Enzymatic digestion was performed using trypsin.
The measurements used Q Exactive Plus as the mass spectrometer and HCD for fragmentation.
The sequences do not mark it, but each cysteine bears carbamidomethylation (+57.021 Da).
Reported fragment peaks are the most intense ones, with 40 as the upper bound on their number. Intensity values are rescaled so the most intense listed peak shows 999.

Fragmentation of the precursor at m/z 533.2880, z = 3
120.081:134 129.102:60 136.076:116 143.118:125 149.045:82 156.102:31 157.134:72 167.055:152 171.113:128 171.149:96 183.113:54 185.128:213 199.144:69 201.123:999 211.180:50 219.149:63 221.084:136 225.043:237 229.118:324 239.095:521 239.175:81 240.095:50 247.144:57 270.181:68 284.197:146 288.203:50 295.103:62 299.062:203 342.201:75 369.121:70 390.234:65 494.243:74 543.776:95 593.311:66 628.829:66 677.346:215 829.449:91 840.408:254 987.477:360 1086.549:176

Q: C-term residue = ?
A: K = lysine.

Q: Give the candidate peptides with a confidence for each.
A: DLLAVVFYGTEKDK, 99%

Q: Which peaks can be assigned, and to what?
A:
390.234 y3
677.346 y6
840.408 y7
987.477 y8
494.243 y8²⁺
1086.549 y9
543.776 y9²⁺
593.311 y10²⁺
628.829 y11²⁺
229.118 b2
342.201 b3
129.102 y1-H2O
201.123 a2
143.118 internal AV-CO
157.134 internal LA-CO
171.113 internal AV
171.149 internal VV-CO
185.128 internal LA
199.144 internal VV
219.149 internal VF-CO
247.144 internal VF
270.181 internal AVV
284.197 internal LAV
120.081 immonium F
136.076 immonium Y

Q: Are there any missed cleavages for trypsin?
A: 1 missed, following K12.